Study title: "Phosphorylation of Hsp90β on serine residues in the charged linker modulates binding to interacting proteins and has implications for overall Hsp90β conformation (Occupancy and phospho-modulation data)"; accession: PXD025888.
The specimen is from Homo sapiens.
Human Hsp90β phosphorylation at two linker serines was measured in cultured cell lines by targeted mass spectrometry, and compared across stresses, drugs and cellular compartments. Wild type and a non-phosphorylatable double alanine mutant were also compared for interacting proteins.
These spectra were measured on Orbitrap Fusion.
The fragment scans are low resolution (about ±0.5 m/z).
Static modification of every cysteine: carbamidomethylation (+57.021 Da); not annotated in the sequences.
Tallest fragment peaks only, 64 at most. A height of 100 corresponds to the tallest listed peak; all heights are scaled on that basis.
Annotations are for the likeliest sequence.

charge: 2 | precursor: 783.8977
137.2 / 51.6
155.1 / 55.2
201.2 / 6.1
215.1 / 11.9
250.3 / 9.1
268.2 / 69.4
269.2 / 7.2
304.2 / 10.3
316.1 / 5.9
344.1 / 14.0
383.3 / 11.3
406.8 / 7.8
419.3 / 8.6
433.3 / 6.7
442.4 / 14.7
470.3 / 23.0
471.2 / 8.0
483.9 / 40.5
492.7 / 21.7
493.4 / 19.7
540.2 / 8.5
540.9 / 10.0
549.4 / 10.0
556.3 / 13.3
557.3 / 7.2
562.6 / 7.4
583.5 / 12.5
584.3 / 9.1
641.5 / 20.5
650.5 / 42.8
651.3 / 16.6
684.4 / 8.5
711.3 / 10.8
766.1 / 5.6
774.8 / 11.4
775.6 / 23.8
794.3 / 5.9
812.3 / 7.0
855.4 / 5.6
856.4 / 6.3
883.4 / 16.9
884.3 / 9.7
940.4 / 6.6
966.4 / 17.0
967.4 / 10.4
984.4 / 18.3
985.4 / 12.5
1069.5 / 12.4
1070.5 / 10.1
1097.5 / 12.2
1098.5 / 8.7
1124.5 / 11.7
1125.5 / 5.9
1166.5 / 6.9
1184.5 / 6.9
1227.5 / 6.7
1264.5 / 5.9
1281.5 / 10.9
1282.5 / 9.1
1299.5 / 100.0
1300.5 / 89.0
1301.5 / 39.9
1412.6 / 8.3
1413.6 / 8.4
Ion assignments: 155.1: y1, 268.2: y2, 383.3: y3, 470.3: y4, 583.5: y5, 684.4: y6, 856.4: y8, 493.4: y9^2+, 304.2: b2, 419.3: b3, 711.3: b5, 812.3: b6, 406.8: b6^2+, 883.4: b7, 442.4: b7^2+, 984.4: b8, 492.7: b8^2+, 1097.5: b9, 549.4: b9^2+, 1184.5: b10, 1299.5: b11, 650.5: b11^2+, 1412.6: b12, 137.2: y1-H2O, 250.3: y2-H2O, 794.3: b6-H2O, 966.4: b8-H2O, 1166.5: b10-H2O, 1281.5: b11-H2O, 855.4: a7, 1069.5: a9, 774.8: precursor-H2O^2+, 471.2: y4 13C, 884.3: b7 13C, 985.4: b8 13C, 1098.5: b9 13C, 1300.5: b11 13C, 1413.6: b12 13C
Possible sequences:
- HR[+10.0083]DYETATLSDIK[+8.0142], 99%
Modified residues: a heavy SILAC label on R2 and a heavy SILAC label on K13; Calculated mass: 1565.7805 Da; Explained intensity: 71%; Precursor neutral mass: 1565.781 Da; Residues whose order the peaks leave open: H1-R2